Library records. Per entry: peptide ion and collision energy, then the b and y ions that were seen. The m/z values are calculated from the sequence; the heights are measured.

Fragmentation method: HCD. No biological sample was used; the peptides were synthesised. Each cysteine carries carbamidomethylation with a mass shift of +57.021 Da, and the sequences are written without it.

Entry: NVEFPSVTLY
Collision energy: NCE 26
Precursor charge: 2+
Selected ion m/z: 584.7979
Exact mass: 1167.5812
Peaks
182.081   999 y1
214.119   200 b2
295.165   290 y2
343.161   110 b3
396.213   50 y3
490.230   100 b4
674.314   60 b6
679.366   80 y6
773.383   80 b7
826.435   50 y7
874.430   320 b8
987.515   110 b9

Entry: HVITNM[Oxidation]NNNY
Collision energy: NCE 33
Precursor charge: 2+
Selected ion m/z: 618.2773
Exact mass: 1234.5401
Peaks
182.081   170 y1
237.135   999 b2
296.124   200 y2
350.219   699 b3
356.676   240 b6++
413.697   70 b7++
451.266   220 b4
527.740   90 b9++
565.309   470 b5
712.345   519 b6
826.388   290 b7
940.431   260 b8
1054.474   100 b9

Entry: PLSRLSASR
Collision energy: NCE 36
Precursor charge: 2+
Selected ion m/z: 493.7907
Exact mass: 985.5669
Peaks
175.119   999 y1
211.144   383 b2
262.151   67 y2
298.176   83 b3
327.700   17 b6++
333.188   100 y3
345.206   83 y6++
388.722   233 y7++
406.735   33 b8++
420.220   350 y4
445.264   117 y8++
454.277   200 b4
533.304   633 y5
567.361   17 b5
654.393   100 b6
725.430   233 b7
776.437   67 y7
812.462   333 b8

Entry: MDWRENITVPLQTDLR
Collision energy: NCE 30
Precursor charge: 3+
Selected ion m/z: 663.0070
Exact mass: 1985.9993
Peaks
175.119   40 y1
247.075   30 b2
288.203   80 y2
403.230   20 y3
416.674   30 b6++
421.740   440 y7++
471.274   30 y8++
473.216   20 b7++
504.278   80 y4
523.740   60 b8++
573.274   20 b9++
632.336   210 y5
745.420   120 y6
832.341   90 b6
842.473   999 y7
870.973   20 y14++
928.487   20 y15++
941.541   70 y8
945.425   60 b7
1042.589   40 y9
1046.472   110 b8
1145.541   200 b9

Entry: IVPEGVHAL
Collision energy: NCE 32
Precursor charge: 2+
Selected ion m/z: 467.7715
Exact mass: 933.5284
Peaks
132.102   90 y1
203.139   140 y2
213.160   280 b2
340.198   549 y3
361.695   999 y7++
411.229   10 y8++
439.266   30 y4
496.288   320 y5
625.330   290 y6
722.383   849 y7
821.452   10 y8

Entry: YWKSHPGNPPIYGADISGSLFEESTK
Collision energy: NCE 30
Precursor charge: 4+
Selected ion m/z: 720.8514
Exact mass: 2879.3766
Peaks
147.113   130 y1
248.160   40 y2
335.193   110 y3
350.150   110 b2
427.219   20 y7++
464.235   120 y4
485.730   30 b8++
534.257   90 b9++
565.277   20 b4
582.783   90 b10++
593.278   180 y5
628.641   40 b17+++
639.325   440 b11++
702.336   170 b5
714.353   170 b20+++
720.857   999 b12++
740.346   539 y6
749.367   190 b13++
763.376   40 b21+++
784.886   100 b14++
842.399   919 b15++
844.419   30 y24+++
853.430   150 y7
898.941   70 b16++
940.462   140 y8
970.453   160 b8
997.484   380 y9
1067.506   90 b9
1084.516   450 y10
1277.643   40 b11

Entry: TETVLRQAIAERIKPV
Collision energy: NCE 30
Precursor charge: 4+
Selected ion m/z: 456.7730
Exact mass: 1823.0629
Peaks
118.086   40 y1
215.139   350 y2
231.098   210 b2
306.713   20 y5++
332.145   20 b3
343.234   10 y3
371.235   20 y6++
406.753   20 y7++
427.598   30 y11+++
463.295   10 y8++
465.293   80 y12+++
498.316   120 y13+++
531.998   999 y14+++
569.669   130 b15+++
575.012   240 y15+++
640.893   20 y11++
697.436   110 y12++
741.462   20 y6
746.970   50 y13++
812.499   90 y7
925.583   10 y8

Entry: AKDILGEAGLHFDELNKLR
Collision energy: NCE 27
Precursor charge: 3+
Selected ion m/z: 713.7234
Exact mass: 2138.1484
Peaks
175.119   40 y1
200.139   250 b2
288.203   10 y2
315.166   170 b3
428.250   170 b4
517.785   20 y8++
530.341   20 y4
541.334   140 b5
553.304   70 b11++
586.315   90 y9++
598.356   10 b6
626.838   20 b12++
643.425   20 y5
671.367   80 y11++
684.351   40 b13++
706.886   150 y12++
727.398   30 b7
771.407   70 y13++
772.468   50 y6
798.436   20 b8
799.918   879 y14++
805.415   10 b15++
856.460   709 y15++
887.495   70 y7
913.002   260 y16++
968.541   30 b10
970.515   999 y17++
1034.563   120 y8
1171.622   60 y9
1341.727   10 y11

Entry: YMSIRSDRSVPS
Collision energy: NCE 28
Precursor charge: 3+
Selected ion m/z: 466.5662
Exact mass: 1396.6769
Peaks
106.050   30 y1
203.103   90 y2
295.111   30 b2
452.236   10 y8++
508.778   40 y9++
548.764   30 b9++
552.294   999 y10++
598.298   120 b10++
617.814   639 y11++

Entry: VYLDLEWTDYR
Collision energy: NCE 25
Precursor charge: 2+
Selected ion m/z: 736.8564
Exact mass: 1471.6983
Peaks
175.119   40 y1
263.139   859 b2
338.182   320 y2
376.223   120 b3
453.209   90 y3
491.250   230 b4
491.735   20 y7++
554.257   230 y4
604.334   90 b5
605.791   110 y9++
687.322   80 y10++
733.377   100 b6
740.336   639 y5
869.379   639 y6
919.456   40 b7
982.463   400 y7
1097.490   819 y8
1135.531   10 b9
1210.574   999 y9
1373.637   90 y10

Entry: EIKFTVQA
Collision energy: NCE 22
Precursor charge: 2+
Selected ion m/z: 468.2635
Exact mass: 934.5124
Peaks
218.114   999 y2
243.134   146 b2
317.182   73 y3
359.710   49 b6++
423.740   317 b7++
518.297   73 b4
565.298   24 y5
619.345   171 b5
693.393   512 y6
718.413   901 b6
846.472   122 b7

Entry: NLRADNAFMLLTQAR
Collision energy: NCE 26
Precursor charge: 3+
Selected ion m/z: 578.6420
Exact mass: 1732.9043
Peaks
175.119   60 y1
246.156   100 y2
294.677   20 y5++
342.675   20 b6++
351.219   20 y6++
374.215   190 y3
378.193   100 b7++
416.739   20 y7++
451.728   170 b8++
475.262   849 y4
517.248   170 b9++
573.790   70 b10++
588.346   999 y5
680.856   50 b12++
684.342   80 b6
701.430   699 y6
753.896   20 y13++
755.379   719 b7
832.471   559 y7
902.448   729 b8
979.539   60 y8
1033.488   549 b9
1146.572   140 b10

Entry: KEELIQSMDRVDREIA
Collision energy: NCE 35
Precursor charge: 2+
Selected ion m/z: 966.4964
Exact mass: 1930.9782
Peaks
203.139   54 y2
258.145   293 b2
387.187   348 b3
488.283   999 y4
500.271   358 b4
552.777   33 y9++
603.310   119 y5
613.356   185 b5
615.811   43 b10++
660.322   65 y11++
702.378   141 y6
716.864   98 y12++
722.859   98 b12++
741.414   65 b6
773.406   228 y13++
800.909   152 b13++
837.928   185 y14++
858.479   196 y7
865.431   141 b14++
902.449   76 y15++
921.973   54 b15++